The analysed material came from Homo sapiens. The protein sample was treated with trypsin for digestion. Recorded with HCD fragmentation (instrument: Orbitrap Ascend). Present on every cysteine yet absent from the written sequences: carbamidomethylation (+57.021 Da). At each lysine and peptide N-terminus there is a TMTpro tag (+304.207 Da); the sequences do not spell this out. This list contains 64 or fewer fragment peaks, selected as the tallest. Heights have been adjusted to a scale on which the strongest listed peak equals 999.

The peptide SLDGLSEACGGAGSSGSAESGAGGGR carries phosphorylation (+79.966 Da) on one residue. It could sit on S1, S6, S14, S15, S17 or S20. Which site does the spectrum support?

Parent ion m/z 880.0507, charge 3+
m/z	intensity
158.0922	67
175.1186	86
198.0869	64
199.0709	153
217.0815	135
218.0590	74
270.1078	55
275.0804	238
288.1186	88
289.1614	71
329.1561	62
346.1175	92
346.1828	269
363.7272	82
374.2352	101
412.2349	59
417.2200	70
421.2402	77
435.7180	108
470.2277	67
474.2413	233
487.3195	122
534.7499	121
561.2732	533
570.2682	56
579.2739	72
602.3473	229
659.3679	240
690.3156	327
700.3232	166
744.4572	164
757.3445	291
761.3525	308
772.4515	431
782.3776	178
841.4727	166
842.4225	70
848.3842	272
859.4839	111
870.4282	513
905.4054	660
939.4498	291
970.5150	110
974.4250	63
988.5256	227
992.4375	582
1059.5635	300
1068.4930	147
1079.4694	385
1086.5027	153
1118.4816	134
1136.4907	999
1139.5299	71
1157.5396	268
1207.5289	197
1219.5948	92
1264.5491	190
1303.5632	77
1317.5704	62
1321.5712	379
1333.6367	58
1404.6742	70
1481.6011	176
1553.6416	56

The ions b3 at 700.3232, b4 at 757.3445 and b5 at 870.4282 fit S1 and not S6. It is S1, and not S14, that fits b5 at 870.4282, y13 at 1079.4694 and y14 at 1136.4907. Looking at b5 at 870.4282, y12 at 992.4375 and y14 at 1136.4907, the match is with S1, not with S15. With the modification at S1, the peptide reads S[Phospho]LDGLSEACGGAGSSGSAESGAGGGR.

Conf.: almost certain
Ion assignments: 158.0922 is y1-NH3, 175.1186 is y1, 199.0709 is int SE-H2O, 217.0815 is int SE, 218.0590 is int CG, 270.1078 is int SEA-H2O, 275.0804 is int CGG, 288.1186 is int SEA, 289.1614 is y3, 329.1561 is y4-NH3, 346.1175 is int ACGG, 346.1828 is y4, 417.2200 is y5, 474.2413 is y6, 487.3195 is b2-H3PO4, 561.2732 is y7, 602.3473 is b3-H3PO4, 659.3679 is b4-H3PO4, 690.3156 is y8, 700.3232 is b3, 757.3445 is b4, 761.3525 is y9, 772.4515 is b5-H3PO4, 848.3842 is y10, 859.4839 is b6-H3PO4, 870.4282 is b5, 905.4054 is y11, 939.4498 is b6-H2O, 974.4250 is y12-H2O, 988.5256 is b7-H3PO4, 992.4375 is y12, 1059.5635 is b8-H3PO4, 1068.4930 is b7-H2O, 1079.4694 is y13, 1086.5027 is b7, 1118.4816 is y14-H2O, 1136.4907 is y14, 1139.5299 is b8-H2O, 1157.5396 is b8, 1207.5289 is y15, 1219.5948 is b9-H3PO4, 1264.5491 is y16, 1303.5632 is y17-H2O, 1317.5704 is b9, 1321.5712 is y17, 1333.6367 is b11-H3PO4, 1404.6742 is b12-H3PO4, 1481.6011 is y18